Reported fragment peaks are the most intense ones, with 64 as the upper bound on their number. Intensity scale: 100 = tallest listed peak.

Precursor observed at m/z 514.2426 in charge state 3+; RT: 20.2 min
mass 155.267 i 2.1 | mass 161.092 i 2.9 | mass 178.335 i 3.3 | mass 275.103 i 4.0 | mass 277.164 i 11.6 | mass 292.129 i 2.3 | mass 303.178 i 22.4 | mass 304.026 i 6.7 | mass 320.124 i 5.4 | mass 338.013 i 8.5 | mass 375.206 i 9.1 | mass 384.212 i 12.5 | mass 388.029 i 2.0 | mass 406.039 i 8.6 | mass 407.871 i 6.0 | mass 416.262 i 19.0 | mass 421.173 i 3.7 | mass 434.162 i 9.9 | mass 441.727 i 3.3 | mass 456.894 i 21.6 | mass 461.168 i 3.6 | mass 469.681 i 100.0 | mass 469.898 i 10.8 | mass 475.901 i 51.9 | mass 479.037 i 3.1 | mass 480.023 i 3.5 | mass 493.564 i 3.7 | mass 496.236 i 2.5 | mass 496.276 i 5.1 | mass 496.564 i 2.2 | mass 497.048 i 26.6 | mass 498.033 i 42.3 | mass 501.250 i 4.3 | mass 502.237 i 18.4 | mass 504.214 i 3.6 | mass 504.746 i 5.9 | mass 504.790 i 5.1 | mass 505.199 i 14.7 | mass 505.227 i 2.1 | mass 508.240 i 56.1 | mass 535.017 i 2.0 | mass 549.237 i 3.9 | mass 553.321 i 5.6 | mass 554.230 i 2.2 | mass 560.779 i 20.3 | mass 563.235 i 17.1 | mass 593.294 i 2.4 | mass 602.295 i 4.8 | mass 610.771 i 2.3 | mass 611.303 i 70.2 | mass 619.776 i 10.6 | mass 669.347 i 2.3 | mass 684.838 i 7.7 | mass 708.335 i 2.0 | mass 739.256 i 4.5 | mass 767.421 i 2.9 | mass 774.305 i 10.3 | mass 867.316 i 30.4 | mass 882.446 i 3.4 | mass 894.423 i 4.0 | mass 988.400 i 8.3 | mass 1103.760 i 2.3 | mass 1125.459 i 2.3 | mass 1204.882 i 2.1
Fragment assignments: {"303.18": "y3 +AGR", "416.26": "y4 +I", "553.32": "y5 +H", "277.16": "y5^2", "767.42": "y7 +VD", "384.21": "y7^2", "882.45": "y8 +D", "441.73": "y8^2", "560.78": "y10^2 +TH", "611.30": "y11^2 +T", "407.87": "y11^3", "684.84": "y12^2 +F", "456.89": "y12^3", "475.90": "y13^3 +G", "320.12": "b3 +DGF", "421.17": "b4 +T", "774.31": "b7 +THD", "988.40": "b9 +VD", "1125.46": "b10 +H", "563.24": "b10^2", "619.78": "b11^2 +I", "375.21": "y7-18^2", "501.25": "y9-18^2", "602.30": "y11-18^2", "504.21": "b5-18", "554.23": "b10-18^2", "610.77": "b11-18^2", "292.13": "a3", "508.24": "p-18^3"}
Sequences that fit: {"DGFTTHDVDHIAGR": "99%"}
Explained intensity: 53%
Backbone bonds with an ion: 9 of 13
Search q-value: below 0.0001
From protein: Putative dipeptidase SAV1751 (SAV1751, Q7A2R1)
Location: 56-69

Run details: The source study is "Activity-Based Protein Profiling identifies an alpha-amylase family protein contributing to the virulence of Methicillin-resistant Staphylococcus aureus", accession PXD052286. Species sampled: Staphylococcus aureus. The sample: strain: USA300 JE2; material: cells; medium: tryptic soy agar with 100 mM MgCl2; time: 24 h growth; extract: streptavidin enrichment of probe-labelled proteins. Protein digestion was performed with trypsin. Fragmentation was carried out by CID, with LTQ Orbitrap as the instrument.